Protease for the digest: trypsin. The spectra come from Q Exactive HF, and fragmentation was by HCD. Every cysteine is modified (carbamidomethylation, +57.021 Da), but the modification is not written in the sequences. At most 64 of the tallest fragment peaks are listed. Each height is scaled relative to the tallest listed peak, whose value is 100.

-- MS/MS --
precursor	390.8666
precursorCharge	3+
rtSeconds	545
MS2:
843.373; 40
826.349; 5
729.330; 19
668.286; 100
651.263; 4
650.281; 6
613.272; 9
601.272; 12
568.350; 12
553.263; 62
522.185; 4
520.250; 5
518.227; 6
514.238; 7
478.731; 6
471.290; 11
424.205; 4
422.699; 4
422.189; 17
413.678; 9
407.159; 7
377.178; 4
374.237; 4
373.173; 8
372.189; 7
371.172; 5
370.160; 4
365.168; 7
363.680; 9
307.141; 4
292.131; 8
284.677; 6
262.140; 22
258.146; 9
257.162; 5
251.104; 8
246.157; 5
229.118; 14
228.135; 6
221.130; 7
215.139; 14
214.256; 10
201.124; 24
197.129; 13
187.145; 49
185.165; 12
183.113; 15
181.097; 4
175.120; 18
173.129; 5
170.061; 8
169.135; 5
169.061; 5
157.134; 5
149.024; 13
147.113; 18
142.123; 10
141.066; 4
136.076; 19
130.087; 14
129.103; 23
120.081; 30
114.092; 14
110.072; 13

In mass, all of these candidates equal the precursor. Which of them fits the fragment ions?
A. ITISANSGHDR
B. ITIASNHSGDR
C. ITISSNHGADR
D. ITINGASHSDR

Pick D, ITINGASHSDR. The matched b and y ions number 5 for A, 5 for B, 6 for C and 10 for D.

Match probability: 0.99
Ion assignments:
- 110.072: immonium H
- 175.120: y1
- 187.145: a2
- 197.129: b2-18
- 215.139: b2
- 292.131: y5-18^2+
- 365.168: y7^2+
- 377.178: y3
- 413.678: y8-17^2+
- 422.189: y8^2+
- 478.731: y9^2+
- 514.238: y4
- 520.250: y10-18^2+
- 601.272: y5
- 729.330: y7
- 826.349: y8-17
- 843.373: y8